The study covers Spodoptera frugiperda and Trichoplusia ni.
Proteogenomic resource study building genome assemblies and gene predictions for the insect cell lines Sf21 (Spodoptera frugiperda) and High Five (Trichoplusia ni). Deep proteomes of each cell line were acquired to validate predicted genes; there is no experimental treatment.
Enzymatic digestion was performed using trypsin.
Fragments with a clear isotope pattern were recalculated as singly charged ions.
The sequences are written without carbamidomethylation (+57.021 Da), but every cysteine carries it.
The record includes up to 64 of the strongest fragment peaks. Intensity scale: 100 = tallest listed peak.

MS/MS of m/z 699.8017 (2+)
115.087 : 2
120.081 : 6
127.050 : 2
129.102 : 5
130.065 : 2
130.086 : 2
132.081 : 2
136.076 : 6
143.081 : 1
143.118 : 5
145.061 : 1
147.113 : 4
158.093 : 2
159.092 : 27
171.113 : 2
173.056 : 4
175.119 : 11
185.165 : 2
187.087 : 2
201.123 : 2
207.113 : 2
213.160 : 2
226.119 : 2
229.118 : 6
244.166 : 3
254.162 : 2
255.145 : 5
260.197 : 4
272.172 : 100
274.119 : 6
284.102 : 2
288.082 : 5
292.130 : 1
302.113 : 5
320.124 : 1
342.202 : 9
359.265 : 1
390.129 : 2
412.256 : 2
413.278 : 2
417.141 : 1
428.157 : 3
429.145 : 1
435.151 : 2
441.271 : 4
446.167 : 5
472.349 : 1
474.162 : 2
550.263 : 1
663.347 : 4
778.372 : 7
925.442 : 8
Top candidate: GDDWFDIYDPR
Confidence: confident, 99%
Not ruled out: nothing close
Mass error: +0.0 ppm
Intensity explained: 74%
Cleavages seen: 8 of 10
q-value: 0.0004
Order taken from the database: G1-D2, Y8-D9
Peak annotations: y1 (175.119) | y2 (272.172) | y4 (550.263) | y5 (663.347) | y6 (778.372) | y7 (925.442) | b2 (173.056) | b3 (288.082) | b4 (474.162) | y1-17 (158.093) | y2-18 (254.162) | y2-17 (255.145) | a2 (145.061) | a4 (446.167) | internal DI-28 (201.123) | internal DI (229.118) | internal DW-28 (274.119) | internal DW (302.113) | internal DDW (417.141) | immonium F (120.081) | immonium Y (136.076) | immonium W (159.092)